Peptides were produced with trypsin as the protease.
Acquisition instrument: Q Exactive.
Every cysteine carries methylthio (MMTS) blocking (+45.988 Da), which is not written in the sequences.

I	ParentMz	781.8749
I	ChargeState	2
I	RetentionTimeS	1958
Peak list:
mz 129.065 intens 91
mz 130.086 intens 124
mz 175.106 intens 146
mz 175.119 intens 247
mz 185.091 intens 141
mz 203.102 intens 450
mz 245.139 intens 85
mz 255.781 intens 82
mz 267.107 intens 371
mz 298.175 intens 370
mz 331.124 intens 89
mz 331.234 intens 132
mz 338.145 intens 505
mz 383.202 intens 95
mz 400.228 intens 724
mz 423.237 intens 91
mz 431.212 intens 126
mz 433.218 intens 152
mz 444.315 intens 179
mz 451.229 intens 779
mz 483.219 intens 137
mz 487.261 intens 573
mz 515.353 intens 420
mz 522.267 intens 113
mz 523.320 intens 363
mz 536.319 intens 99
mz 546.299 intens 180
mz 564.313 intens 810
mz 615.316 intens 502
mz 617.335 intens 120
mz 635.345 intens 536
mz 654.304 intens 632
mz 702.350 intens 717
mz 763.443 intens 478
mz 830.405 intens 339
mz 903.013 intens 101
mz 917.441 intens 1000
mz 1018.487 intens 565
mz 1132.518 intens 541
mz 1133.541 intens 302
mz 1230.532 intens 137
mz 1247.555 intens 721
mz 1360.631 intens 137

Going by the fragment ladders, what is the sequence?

Precursor m/z = 781.8749, charge = 2+, neutral mass = 1561.735 Da.

y ladder (C-terminus first), start = water + proton (19.018):
y1 175.119: +156.101 = R
y3 400.228: +225.109 = a gap that fits P + Q (order open)
y4 487.261: +87.033 = S
y 615.316: +128.055 = a gap that fits Q, or A + G (order open)
y 702.350: +87.034 = S
y 830.405: +128.055 = Q
y 917.441: +87.036 = S
y 1018.487: +101.046 = T
y 1132.518: +114.031 = N
y 1247.555: +115.037 = D
y 1360.631: +113.076 = L/I
The whole peptide (MH+) lies 202.11 above the last y ion, matching tentatively T + T

The b ladder begins at 1.007 (a proton) and is read from the N-terminus:
b2 203.102: +202.095 = a gap that fits A + M, or T + T (order open)
b4 431.212: +228.110 = a gap that fits D + L/I, or E + V, or M + P (order open)

These steps get as far as [gap 202.095]LDNTSQS[gap 128.055]S[gap 225.109]R, leaving the gaps open. Read L as L or I.

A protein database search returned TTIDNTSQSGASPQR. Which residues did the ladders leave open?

202.095: TT, 202.095 by calculation
128.055: GA, 128.059 by calculation
225.109: PQ, 225.111 by calculation
Its calculated mass is 1561.733 Da, and the precursor gives 1561.735.

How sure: confident
Assigned peaks:
175.12: y1
400.23: y3
487.26: y4
615.32: y6
702.35: y7
830.41: y8
917.44: y9
1018.49: y10
1132.52: y11
1247.56: y12
1360.63: y13
203.10: b2
431.21: b4
383.20: y3-NH3
1230.53: y12-NH3
185.09: b2-H2O
298.18: b3-H2O
175.11: a2
129.07: internal-GA
331.12: internal-DNT